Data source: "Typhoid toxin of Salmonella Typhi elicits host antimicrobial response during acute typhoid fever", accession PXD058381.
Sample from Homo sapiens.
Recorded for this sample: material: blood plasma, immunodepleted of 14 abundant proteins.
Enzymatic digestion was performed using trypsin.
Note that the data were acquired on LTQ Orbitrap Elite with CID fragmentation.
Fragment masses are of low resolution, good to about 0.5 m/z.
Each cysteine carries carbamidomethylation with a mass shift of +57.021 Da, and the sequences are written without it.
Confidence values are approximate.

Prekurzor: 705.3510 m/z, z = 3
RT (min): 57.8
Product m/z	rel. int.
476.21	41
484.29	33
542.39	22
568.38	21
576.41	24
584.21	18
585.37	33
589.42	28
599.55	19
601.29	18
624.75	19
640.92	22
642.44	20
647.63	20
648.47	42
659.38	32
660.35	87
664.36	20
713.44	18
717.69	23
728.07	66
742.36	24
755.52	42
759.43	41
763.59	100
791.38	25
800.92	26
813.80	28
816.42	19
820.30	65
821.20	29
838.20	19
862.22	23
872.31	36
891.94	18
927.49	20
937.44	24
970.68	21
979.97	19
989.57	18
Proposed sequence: LEAAVTQAEQQGEVALN[Deamidated]DAR - good, 85%
Modifications: deamidation on N17 | Chemical formula: C87H144N26O35 | Share of listed intensity explained: 51% | Backbone bonds with an ion: 8 of 19
Fragment ions: 476.21 y4; 484.29 b5; 576.41 b11-H2O^2; 585.37 b6 or b11^2; 589.42 y5; 601.29 y11^2; 660.35 y6; 713.44 b7; 728.07 b14^2; 742.36 y7-NH3; 759.43 y7; 763.59 b15^2; 820.30 b16^2; 927.49 y9-H2O or y18-H2O^2; 970.68 b19^2